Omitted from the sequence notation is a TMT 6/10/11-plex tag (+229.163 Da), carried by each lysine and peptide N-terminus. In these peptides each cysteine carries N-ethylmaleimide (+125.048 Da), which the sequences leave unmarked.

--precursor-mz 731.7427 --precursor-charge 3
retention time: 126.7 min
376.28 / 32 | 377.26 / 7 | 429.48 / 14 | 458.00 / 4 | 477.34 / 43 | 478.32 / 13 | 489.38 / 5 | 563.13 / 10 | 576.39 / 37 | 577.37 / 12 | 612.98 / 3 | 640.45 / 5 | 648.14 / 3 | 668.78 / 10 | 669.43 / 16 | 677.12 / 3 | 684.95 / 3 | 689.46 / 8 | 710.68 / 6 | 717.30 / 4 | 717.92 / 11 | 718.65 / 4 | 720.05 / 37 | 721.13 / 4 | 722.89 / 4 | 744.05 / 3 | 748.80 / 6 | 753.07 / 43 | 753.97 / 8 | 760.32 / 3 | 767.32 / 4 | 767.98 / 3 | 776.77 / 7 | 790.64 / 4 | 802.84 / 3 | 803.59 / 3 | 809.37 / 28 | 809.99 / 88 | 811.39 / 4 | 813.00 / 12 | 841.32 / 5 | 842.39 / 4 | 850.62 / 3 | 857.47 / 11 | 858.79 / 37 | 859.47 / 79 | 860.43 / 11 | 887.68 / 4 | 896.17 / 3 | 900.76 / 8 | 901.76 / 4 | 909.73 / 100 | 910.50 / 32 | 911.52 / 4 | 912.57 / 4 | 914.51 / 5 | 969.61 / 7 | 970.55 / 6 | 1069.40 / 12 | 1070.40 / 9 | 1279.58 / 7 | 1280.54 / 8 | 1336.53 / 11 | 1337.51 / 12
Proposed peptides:
#1 TFDTFCPLGPALVTK [secure, 99%]
Mods: only the fixed ones
Molecular formula: C97[13C]8H163N19[15N]2O27S
Theoretical neutral mass: 2192.1957 Da
Precursor error: +4.8 ppm
Explained intensity: 51%
Backbone bonds with an ion: 9 of 14
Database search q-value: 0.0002
Source protein: Oxaloacetate tautomerase Fahd2a, mitochondrial (Fahd2a, Q3TC72)
Protein positions: 209-223
Measured neutral mass: 2192.206 Da
Ion assignments:
376.28 / 32 y1 | 377.26 / 7 y1 M+1 | 429.48 / 14 y6^2 | 458.00 / 4 y7^2 | 477.34 / 43 y2 | 478.32 / 13 n/a | 489.38 / 5 n/a | 563.13 / 10 y9^2 | 576.39 / 37 y3 | 577.37 / 12 y3 M+1 | 612.98 / 3 n/a | 640.45 / 5 b8^2 | 648.14 / 3 n/a | 668.78 / 10 b9^2 | 669.43 / 16 n/a | 677.12 / 3 y10^2 | 684.95 / 3 n/a | 689.46 / 8 y4 | 710.68 / 6 n/a | 717.30 / 4 b10^2 | 717.92 / 11 n/a | 718.65 / 4 n/a | 720.05 / 37 n/a | 721.13 / 4 n/a | 722.89 / 4 n/a | 744.05 / 3 n/a | 748.80 / 6 n/a | 753.07 / 43 b11^2 | 753.97 / 8 n/a | 760.32 / 3 n/a | 767.32 / 4 n/a | 767.98 / 3 n/a | 776.77 / 7 n/a | 790.64 / 4 n/a | 802.84 / 3 n/a | 803.59 / 3 n/a | 809.37 / 28 b12^2 | 809.99 / 88 n/a | 811.39 / 4 n/a | 813.00 / 12 n/a | 841.32 / 5 b5 | 842.39 / 4 n/a | 850.62 / 3 n/a | 857.47 / 11 y6 | 858.79 / 37 y13^2 or b13^2 | 859.47 / 79 n/a | 860.43 / 11 n/a | 887.68 / 4 n/a | 896.17 / 3 n/a | 900.76 / 8 n/a | 901.76 / 4 n/a | 909.73 / 100 b14^2 | 910.50 / 32 n/a | 911.52 / 4 n/a | 912.57 / 4 n/a | 914.51 / 5 y7 | 969.61 / 7 n/a | 970.55 / 6 n/a | 1069.40 / 12 b6 | 1070.40 / 9 b6 M+1 | 1279.58 / 7 b8 | 1280.54 / 8 n/a | 1336.53 / 11 b9 | 1337.51 / 12 n/a

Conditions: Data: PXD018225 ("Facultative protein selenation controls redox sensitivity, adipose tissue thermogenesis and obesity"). Sample source (organism): Mus musculus. Peptides were produced with trypsin as the protease. Spectra were acquired by CID fragmentation; the instrument was LTQ Orbitrap Velos. Expect fragment mass errors of up to 0.5 m/z.